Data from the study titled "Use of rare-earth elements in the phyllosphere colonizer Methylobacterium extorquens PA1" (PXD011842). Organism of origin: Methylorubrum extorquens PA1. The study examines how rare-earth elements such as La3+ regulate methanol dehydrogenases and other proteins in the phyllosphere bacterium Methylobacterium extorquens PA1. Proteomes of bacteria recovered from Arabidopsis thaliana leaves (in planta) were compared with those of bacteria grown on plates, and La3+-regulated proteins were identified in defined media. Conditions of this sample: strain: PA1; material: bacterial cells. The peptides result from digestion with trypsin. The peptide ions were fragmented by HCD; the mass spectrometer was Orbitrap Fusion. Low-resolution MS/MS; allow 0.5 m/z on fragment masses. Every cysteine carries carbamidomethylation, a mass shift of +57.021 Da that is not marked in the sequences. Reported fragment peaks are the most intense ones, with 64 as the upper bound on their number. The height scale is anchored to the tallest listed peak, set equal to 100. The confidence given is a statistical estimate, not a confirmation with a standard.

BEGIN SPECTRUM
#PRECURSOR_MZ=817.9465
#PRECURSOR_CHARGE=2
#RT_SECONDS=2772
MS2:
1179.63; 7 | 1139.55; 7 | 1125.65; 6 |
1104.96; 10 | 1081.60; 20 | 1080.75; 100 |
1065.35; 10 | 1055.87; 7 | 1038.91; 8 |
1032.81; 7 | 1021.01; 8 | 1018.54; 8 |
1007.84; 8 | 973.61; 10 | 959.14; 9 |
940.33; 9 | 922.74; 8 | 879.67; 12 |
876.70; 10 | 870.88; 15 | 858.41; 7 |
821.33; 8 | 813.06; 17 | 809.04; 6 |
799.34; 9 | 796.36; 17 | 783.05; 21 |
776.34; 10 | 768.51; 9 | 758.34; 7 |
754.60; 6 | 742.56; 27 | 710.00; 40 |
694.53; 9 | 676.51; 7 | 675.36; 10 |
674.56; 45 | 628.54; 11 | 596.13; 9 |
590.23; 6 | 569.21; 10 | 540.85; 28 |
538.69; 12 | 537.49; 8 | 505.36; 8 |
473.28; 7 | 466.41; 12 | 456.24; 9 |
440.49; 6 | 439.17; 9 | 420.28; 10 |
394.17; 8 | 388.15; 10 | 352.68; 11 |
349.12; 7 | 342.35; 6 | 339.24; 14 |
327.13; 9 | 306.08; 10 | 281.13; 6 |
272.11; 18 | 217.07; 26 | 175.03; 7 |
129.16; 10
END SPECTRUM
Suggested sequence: TDAPAVPLKNPGLADR [99%]
Modifications: none; Elemental formula: C71H119N21O23; Share of listed intensity explained: 41%; Bonds covered: 8 of 15; Observed mass: 1633.878 Da; Order not fixed by the main ion series: T1-D2, P4-A5, P7-L8, G12-R16
Fragment assignments:
y6: 628.54
y7: 742.56
y8: 870.88
y10: 1080.75
y13^2: 674.56
y14^2: 710.00
b2: 217.07
b5: 456.24
b10: 1007.84
b11: 1104.96
b6-H2O: 537.49
b9-NH3: 876.70
precursor-H2O^2: 809.04
y10+i: 1081.60